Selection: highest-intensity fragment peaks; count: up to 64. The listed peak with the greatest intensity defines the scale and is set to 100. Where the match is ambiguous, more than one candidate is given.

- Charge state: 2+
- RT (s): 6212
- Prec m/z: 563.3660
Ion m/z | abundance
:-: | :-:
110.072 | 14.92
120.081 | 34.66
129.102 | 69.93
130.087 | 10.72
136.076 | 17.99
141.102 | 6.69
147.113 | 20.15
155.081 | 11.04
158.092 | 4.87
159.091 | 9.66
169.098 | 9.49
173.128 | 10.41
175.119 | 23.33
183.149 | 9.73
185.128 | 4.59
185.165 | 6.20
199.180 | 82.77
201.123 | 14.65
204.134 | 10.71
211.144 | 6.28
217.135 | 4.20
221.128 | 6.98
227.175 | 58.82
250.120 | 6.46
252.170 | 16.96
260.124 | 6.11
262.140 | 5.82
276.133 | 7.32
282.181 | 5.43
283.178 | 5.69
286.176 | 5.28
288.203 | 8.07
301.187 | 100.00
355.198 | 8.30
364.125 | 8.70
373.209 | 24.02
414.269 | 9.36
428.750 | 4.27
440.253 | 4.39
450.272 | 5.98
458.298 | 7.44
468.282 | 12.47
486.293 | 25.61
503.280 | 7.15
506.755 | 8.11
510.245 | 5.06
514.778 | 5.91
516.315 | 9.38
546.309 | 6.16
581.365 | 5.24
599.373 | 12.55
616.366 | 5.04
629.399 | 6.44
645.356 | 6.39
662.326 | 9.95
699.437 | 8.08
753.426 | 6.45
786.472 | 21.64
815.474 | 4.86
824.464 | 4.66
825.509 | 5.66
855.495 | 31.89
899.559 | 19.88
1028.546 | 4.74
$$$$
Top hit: ILISTALIPGK
ID confidence: 0.99
Mods: none
Calculated mass: 1124.7169 Da
Share of listed intensity explained: 51%
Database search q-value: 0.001
Protein: NAD(P) transhydrogenase, mitochondrial (Nnt, Q61941)
Residues: 313-323
Cleavage: one end was not made by the enzyme
Residues whose order the peaks leave open: T5-A6
Peak annotations:
  147.113 y(1)+ +K
  204.134 y(2)+ +G
  301.187 y(3)+ +P
  414.269 y(4)+ +I
  699.437 y(7)+ +TAL
  786.472 y(8)+ +S
  899.559 y(9)+ +I
  227.175 b(2)+ +IL
  599.373 b(6)+
  129.102 y(1)-H2O+
  130.087 y(1)-NH3+
  283.178 y(3)-H2O+
  581.365 b(6)-H2O+
  199.180 a(2)+
  260.124 internal STA
  286.176 internal TAL
  373.209 internal ISTA

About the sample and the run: In terms of species, the sample is from Mus musculus. Sample details: genotype: wild type; material: heart; extract: integral membrane fraction (carbonate-extracted); time: adult. The protease here was trypsin.